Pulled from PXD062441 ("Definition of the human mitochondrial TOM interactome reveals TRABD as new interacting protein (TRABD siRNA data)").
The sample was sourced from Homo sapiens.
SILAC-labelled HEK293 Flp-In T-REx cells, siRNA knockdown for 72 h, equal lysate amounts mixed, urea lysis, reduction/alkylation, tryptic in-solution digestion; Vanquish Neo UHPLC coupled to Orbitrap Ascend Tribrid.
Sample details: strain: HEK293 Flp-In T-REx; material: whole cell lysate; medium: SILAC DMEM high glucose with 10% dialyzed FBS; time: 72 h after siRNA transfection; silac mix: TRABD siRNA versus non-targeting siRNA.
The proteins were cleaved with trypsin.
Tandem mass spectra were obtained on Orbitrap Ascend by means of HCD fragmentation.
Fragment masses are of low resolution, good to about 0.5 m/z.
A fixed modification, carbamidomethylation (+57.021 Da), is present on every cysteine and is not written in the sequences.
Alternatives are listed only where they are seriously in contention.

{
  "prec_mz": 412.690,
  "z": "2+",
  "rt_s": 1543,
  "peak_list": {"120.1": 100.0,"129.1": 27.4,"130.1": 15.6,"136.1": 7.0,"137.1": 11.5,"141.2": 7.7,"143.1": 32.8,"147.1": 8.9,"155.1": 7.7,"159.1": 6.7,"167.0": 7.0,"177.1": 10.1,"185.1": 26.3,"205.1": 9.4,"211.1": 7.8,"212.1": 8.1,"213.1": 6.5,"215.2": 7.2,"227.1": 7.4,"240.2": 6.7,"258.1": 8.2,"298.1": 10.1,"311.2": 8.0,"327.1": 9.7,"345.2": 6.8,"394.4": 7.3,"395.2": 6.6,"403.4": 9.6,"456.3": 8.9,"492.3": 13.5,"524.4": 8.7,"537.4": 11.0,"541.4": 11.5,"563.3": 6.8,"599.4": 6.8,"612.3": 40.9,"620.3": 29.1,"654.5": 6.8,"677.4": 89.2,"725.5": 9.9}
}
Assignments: y(6) (677.4), a(6) (612.3), y(5) (620.3), y(1) (185.1), y(3) (492.3), a(2) (177.1), y(2)-H2O (327.1), b(2) (205.1), y(4) (563.3), y(2) (345.2)
Candidates: {"FGGAFCR[Label:13C(6)15N(4)]": 0.99}
Intensity explained: 38%
Backbone bonds with an ion: 6 of 6
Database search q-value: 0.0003
Protein: Transcriptional regulator protein Pur-beta (PURB, Q96QR8)
Position in protein: 268-274
Observed mass: 823.365 Da